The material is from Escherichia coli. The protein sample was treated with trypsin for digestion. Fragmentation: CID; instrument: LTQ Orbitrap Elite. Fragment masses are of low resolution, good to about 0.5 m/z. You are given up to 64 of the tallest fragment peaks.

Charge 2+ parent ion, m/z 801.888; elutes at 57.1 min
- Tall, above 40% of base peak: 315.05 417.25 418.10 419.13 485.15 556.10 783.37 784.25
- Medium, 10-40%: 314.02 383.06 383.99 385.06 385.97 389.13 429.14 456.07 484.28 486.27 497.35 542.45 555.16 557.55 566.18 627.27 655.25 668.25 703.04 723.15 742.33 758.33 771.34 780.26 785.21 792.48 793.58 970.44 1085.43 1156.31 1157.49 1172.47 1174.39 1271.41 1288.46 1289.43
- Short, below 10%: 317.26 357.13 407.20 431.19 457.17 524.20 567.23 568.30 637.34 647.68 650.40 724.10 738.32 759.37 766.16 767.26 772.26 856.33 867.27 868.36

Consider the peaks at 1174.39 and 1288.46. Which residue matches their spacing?
For a gap of 114.07, the match is asparagine (N), with residue mass 114.04.

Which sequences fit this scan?
#1 VDESSDNNSLLNPAK [99%]

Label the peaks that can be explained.
y3: 315.05
y4: 429.14
b4: 431.19
y5-H2O: 524.20
y6-H2O: 637.34
y6: 655.25
y7: 742.33
y8: 856.33
y9: 970.44
y10: 1085.43
y11: 1172.47
b11: 1174.39
b12-NH3: 1271.41
b12: 1288.46
b12 isotope: 1289.43

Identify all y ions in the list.
y3, y4, y6, y7, y8, y9, y10 and y11.

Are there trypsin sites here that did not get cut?
It has none.

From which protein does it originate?
Kdo(2)-lipid A phosphoethanolamine 7''-transferase (eptB, P37661), residues 221 to 235.

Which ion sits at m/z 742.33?
The identity of the m/z 742.33 peak is y7: the last 7 residues (SLLNPAK), charge 1+.